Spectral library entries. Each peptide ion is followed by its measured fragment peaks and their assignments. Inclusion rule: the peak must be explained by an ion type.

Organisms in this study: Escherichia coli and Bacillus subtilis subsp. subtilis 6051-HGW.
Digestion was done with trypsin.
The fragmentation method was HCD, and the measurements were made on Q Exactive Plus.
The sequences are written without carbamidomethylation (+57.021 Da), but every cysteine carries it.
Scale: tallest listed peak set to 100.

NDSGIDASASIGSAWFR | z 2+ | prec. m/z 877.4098
230.076 21 b2
317.110 14 b3
322.186 9 y2
356.121 18 b4-H2O
374.130 16 b4
723.367 61 y6
836.439 14 y7
923.476 41 y8
994.514 32 y9
1081.536 64 y10
1152.586 59 y11
1267.613 100 y12
Chance of being right: 0.99

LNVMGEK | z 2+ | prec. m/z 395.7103
72.081 1 imm V
84.045 2 imm E-H2O
84.081 4 imm K-NH3
86.097 100 imm L/I
102.055 2 imm E
104.053 2 imm M
129.103 10 y1-H2O
130.086 6 y1-NH3
147.113 11 y1
186.125 2 int. NV-CO
200.140 2 a2
211.108 11 b2-NH3
214.119 2 int. NV
228.134 26 b2
258.146 2 y2-H2O
276.156 2 y2
310.173 1 b3-NH3
318.114 2 int. MGE
327.202 2 b3
333.177 23 y3
464.217 17 y4
563.286 14 y5
677.330 1 y6
Chance of being right: 0.99

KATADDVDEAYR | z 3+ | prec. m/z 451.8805
102.055 16 imm E
175.119 52 y1
338.183 15 y2
409.220 31 y3
538.261 27 y4
602.278 94 b6
653.282 100 y5
Chance of being right: 0.99